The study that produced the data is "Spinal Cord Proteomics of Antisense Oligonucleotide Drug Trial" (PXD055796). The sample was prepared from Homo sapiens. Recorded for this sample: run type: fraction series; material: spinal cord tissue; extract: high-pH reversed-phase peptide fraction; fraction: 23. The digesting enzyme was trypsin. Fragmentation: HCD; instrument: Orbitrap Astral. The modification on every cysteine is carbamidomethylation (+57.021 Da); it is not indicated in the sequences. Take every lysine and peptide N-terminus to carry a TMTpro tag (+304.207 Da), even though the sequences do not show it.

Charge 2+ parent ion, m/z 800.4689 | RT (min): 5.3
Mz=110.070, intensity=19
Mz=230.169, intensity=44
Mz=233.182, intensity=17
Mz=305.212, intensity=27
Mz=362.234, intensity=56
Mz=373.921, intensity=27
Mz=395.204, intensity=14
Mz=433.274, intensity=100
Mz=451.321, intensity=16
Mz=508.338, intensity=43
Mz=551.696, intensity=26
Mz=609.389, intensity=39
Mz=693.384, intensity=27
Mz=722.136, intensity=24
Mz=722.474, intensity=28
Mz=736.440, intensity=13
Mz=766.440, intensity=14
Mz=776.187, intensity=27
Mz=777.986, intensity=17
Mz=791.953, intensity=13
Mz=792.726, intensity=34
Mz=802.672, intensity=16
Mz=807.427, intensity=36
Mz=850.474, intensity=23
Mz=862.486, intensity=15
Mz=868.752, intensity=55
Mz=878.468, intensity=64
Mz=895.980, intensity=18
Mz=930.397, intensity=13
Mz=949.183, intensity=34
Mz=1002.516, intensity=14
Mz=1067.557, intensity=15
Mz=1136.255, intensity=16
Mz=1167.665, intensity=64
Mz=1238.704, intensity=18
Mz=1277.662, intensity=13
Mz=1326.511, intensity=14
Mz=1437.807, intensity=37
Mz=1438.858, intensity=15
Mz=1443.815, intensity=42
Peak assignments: cleaved tag 305.212, b1 362.234, b2 433.274, y1 451.321, y2 508.338, y3 609.389, b4 693.384, y4 722.474, precursor-NH3++ 791.953, b5 807.427, a6 850.474, b6 878.468, y8 1167.665, y9 1238.704
Possible peptides:
- GAPYNALTGK (prob. 99%)
Elemental formula: C60[13C]14H120N14[15N]4O20
Monoisotopic mass: 1598.9277 Da
Precursor error: -2.8 ppm
Protein's organism: Homo sapiens
Order not fixed by the main ion series: P3-Y4